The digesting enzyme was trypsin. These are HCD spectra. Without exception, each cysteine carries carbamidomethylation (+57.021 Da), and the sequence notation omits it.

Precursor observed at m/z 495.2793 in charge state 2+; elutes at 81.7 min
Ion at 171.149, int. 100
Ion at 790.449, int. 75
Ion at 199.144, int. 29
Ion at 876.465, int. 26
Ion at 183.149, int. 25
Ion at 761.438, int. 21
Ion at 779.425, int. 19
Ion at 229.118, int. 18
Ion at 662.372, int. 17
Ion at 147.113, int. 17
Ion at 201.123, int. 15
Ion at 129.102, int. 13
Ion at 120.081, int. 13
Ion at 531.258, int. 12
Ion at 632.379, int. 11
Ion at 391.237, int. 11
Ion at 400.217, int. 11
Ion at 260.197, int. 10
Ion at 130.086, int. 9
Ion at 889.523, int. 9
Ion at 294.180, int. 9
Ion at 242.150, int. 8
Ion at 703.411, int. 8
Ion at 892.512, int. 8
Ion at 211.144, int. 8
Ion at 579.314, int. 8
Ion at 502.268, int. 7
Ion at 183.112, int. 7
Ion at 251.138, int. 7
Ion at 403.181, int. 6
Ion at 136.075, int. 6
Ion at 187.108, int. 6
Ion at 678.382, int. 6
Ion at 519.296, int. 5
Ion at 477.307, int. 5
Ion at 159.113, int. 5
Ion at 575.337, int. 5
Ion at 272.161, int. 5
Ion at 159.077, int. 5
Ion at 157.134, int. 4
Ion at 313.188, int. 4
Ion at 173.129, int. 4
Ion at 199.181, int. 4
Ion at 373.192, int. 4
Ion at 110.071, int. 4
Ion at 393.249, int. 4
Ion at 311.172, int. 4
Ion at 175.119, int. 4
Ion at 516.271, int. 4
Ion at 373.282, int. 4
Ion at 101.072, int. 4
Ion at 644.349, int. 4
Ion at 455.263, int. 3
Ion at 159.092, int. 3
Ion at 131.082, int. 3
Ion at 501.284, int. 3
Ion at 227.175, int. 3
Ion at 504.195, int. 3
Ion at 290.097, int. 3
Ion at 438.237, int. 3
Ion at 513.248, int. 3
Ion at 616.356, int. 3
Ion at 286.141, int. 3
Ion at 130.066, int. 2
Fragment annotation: y1-H2O (129.102); y1-NH3 (130.086); y1 (147.113); a2 (201.123); b2 (229.118); y2 (260.197); SSD internal (290.097); y3 (373.282); SSDL internal (403.181); y5 (575.337); y6 (662.372); y7 (761.438); y8 (876.465)
Best hit: IDVSSDLLK (confidence 99%)
Chemical formula: C43H76N10O16
Mass error: -0.0 ppm
Intensity explained: 24%
Bond coverage: 7 of 8
Residues the ladder does not order: S5-D6